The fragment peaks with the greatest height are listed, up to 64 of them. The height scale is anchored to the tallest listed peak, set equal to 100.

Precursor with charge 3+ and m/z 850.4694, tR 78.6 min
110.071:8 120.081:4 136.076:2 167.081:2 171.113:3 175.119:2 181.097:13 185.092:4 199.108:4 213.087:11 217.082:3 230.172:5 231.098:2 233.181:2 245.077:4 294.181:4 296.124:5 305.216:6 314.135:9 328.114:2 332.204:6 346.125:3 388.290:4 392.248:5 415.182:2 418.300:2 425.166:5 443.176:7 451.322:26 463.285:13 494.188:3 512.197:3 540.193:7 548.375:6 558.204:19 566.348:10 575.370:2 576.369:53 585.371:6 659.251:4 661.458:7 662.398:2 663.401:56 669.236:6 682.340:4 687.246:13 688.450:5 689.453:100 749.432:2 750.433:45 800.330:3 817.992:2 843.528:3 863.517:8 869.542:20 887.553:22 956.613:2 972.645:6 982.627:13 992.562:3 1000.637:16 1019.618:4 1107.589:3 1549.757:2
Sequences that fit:
1) [TMTpro]-SALLPTIPDTEDEISPDK[TMTpro]	99%
Mods: a TMTpro tag on the N-terminus and a TMTpro tag on K18
Formula: C100[13C]14H187N21[15N]4O39
Precursor mass error: +3.7 ppm
Intensity explained: 84%
Bonds covered: 13 of 17
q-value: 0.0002
Organism: Homo sapiens
Order not fixed by the main ion series: P5-T6, P8-E11
Fragment annotation:
mz,ion
167.08,internal SP-H2O
171.11,internal PT-CO
181.10,internal PT-H2O
185.09,internal SP
199.11,internal PT
213.09,internal PD
217.08,internal DT
231.10,internal TE
245.08,internal ED
296.12,internal PDT-H2O
305.22,whole tag
314.14,internal PDT
328.11,internal DTE-H2O
332.20,y3++
346.13,internal DTE
392.25,b1
443.18,internal PDTE
451.32,y1
463.29,b2
548.38,a3
558.20,internal PDTED
566.35,y2
576.37,b3
661.46,a4
663.40,y3
687.25,internal PDTEDE
689.45,b4
750.43,y4
863.52,y5
869.54,b6-H2O
887.55,b6
972.65,a7
982.63,b7-H2O
992.56,y6
1000.64,b7
1107.59,y7
1549.76,y11

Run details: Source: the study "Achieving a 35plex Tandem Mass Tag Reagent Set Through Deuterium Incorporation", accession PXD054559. Organism: Homo sapiens. The sample: material: cells. The enzyme used for digestion was trypsin. The fragments were produced by HCD.